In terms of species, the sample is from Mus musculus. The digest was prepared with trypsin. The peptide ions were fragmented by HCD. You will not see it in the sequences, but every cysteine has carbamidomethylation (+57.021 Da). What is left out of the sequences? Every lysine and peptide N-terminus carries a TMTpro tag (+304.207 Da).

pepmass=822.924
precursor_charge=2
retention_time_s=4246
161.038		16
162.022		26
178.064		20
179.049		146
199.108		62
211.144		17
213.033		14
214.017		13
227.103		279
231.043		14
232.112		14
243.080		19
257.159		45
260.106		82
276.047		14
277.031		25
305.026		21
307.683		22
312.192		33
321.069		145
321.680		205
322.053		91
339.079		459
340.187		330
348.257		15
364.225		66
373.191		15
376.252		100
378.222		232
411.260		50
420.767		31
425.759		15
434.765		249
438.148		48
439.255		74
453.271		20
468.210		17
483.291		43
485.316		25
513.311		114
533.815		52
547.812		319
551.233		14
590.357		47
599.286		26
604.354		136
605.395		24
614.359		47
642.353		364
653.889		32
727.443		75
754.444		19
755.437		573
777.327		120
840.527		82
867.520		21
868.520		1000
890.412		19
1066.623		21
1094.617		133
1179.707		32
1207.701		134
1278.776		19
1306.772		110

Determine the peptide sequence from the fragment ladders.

Precursor m/z 822.924 at 2+ works out to 1643.833 Da neutral mass.

y ladder (C-terminus first), start = water + proton (19.018):
y1 179.049: +160.031 = C(+57.02)
y2 339.079: +160.030 = C(+57.02)
y3 438.148: +99.069 = V
y4 551.233: +113.085 = L/I
y6 777.327: +226.094 = a gap consistent with E + P
y7 890.412: +113.085 = L/I
Remaining mass between the last y ion and MH+: 754.43 = a stretch of undetermined residues

Here is the b series, read from the N-terminus and starting from a proton (1.007):
b1 376.252: +375.245 = A with the terminal +304.21
b2 513.311: +137.059 = H
b3 642.353: +129.042 = E
b4 755.437: +113.084 = L/I
b5 868.520: +113.083 = L/I
b7 1094.617: +226.097 = a gap consistent with E + P
b8 1207.701: +113.084 = L/I
b9 1306.772: +99.071 = V
Step from the final b ion to the whole peptide (MH+ - H2O): 320.06 = possibly C(+57.02) + C(+57.02)

Together the steps give AHELL{226.097}LVCC, with each open stretch written as its mass. Each L may be isoleucine.

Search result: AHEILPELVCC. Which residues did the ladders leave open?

PE accounts for the 226.097 gap (calc. 226.095).
Total: 1643.834 Da calculated, 1643.833 Da from the precursor.

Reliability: 0.99
Peaks accounted for: 179.049 -> y(1)+ | 339.079 -> y(2)+ | 438.148 -> y(3)+ | 551.233 -> y(4)+ | 777.327 -> y(6)+ | 890.412 -> y(7)+ | 376.252 -> b(1)+ | 513.311 -> b(2)+ | 642.353 -> b(3)+ | 755.437 -> b(4)+ | 868.520 -> b(5)+ | 434.765 -> b(5)++ | 483.291 -> b(6)++ | 1094.617 -> b(7)+ | 547.812 -> b(7)++ | 1207.701 -> b(8)+ | 604.354 -> b(8)++ | 1306.772 -> b(9)+ | 653.889 -> b(9)++ | 161.038 -> y(1)-H2O+ | 321.069 -> y(2)-H2O+ | 425.759 -> b(5)-H2O++ | 348.257 -> a(1)+ | 485.316 -> a(2)+ | 614.359 -> a(3)+ | 727.443 -> a(4)+ | 840.527 -> a(5)+ | 1066.623 -> a(7)+ | 1179.707 -> a(8)+ | 1278.776 -> a(9)+ | 199.108 -> internal PE-CO | 211.144 -> internal LP | 227.103 -> internal PE | 232.112 -> internal VC-CO | 260.106 -> internal VC | 340.187 -> internal LPE | 373.191 -> internal LVC | 439.255 -> internal PELV | 453.271 -> internal EILP | 599.286 -> internal PELVC